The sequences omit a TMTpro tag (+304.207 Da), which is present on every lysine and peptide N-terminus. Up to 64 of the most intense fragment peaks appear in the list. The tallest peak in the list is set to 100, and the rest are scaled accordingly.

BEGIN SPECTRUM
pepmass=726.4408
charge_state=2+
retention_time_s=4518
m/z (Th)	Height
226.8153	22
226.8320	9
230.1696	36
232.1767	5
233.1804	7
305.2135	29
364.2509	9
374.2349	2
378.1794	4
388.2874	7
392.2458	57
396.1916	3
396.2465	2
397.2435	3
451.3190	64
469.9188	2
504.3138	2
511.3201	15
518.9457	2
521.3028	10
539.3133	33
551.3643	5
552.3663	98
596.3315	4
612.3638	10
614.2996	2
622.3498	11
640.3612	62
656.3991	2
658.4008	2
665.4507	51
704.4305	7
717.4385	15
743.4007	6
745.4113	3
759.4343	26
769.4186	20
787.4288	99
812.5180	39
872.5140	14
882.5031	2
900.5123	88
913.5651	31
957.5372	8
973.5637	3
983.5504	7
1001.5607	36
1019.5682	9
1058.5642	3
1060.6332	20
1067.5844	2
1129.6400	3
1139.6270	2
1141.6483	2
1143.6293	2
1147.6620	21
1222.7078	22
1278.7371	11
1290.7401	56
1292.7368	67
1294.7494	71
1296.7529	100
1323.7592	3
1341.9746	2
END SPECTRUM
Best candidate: SFTFITK
How sure: 99%
Other possibilities: n/a
Chemical formula: C57[13C]14H112N10[15N]4O17
Calculated mass: 1450.8681 Da
Precursor mass error: -0.7 ppm
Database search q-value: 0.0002
Protein match: Large ribosomal subunit protein uL11 (rplK, P62432)
Position in protein: 65-71
Order not fixed by the main ion series: none
Fragment assignments: 451.3190 [y1], 552.3663 [y2], 665.4507 [y3], 812.5180 [y4], 913.5651 [y5], 1060.6332 [y6], 392.2458 [b1], 539.3133 [b2], 640.3612 [b3], 787.4288 [b4], 900.5123 [b5], 1001.5607 [b6], 521.3028 [b2-H2O], 622.3498 [b3-H2O], 769.4186 [b4-H2O], 882.5031 [b5-H2O], 983.5504 [b6-H2O], 364.2509 [a1], 511.3201 [a2], 612.3638 [a3], 759.4343 [a4], 872.5140 [a5], 973.5637 [a6], 717.4385 [precursor-H2O++], 378.1794 [internal FTF-H2O], 396.1916 [internal FTF], 305.2135 [cleaved tag]

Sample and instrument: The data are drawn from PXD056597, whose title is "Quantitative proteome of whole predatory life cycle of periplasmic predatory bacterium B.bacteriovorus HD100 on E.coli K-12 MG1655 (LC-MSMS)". In terms of species, the sample is from Bdellovibrio bacteriovorus HD100. Sample conditions: strain: HD100 and K-12 MG1655; material: cell pellet; genotype: wild type; medium: Ca/HEPES buffer. For digestion, trypsin was used. Acquisition instrument: Orbitrap Fusion Lumos.